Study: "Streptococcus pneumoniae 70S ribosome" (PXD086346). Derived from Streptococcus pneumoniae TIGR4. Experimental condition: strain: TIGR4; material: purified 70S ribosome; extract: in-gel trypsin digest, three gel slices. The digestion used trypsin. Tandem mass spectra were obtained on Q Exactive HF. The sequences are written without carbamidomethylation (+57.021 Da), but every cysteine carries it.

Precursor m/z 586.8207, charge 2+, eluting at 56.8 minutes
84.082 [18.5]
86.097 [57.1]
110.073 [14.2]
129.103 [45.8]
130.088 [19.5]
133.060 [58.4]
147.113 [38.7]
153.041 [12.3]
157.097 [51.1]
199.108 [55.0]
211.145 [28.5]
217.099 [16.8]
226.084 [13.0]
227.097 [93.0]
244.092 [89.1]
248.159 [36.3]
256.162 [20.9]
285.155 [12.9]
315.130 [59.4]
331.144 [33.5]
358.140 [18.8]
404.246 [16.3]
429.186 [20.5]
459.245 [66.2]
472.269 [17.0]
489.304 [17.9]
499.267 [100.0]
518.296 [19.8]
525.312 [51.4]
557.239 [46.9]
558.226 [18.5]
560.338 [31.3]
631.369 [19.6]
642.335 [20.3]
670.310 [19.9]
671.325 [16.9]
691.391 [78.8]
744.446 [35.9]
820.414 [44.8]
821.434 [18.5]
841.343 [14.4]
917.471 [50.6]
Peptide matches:
- VGVPEMAQITK | 99%
PTMs: none
Formula: C51H89N13O16S
Monoisotopic mass: 1171.6271 Da
Precursor error: -0.2 ppm
Matched intensity: 44%
Backbone bonds with an ion: 8 of 10
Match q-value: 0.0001
Source protein: Putative zinc metalloprotease SP_0263 (SP_0263, Q97SR2)
Protein's organism: Streptococcus pneumoniae
Observed mass: 1171.627 Da
Order not shown by the fragments: V1-G2, Q8-I9
Peak assignments: 86.10 is imm L/I | 129.10 is a(2) | 130.09 is y(1)-NH3 | 147.11 is y(1) | 157.10 is b(2) | 248.16 is y(2) | 256.16 is b(3) | 331.14 is int(MAQ) | 358.14 is int(PEM) | 459.25 is y(8)^2+ | 472.27 is y(4)-NH3 | 489.30 is y(4) | 557.24 is int(PEMAQ) | 560.34 is y(5) | 691.39 is y(6) | 820.41 is y(7) | 917.47 is y(8)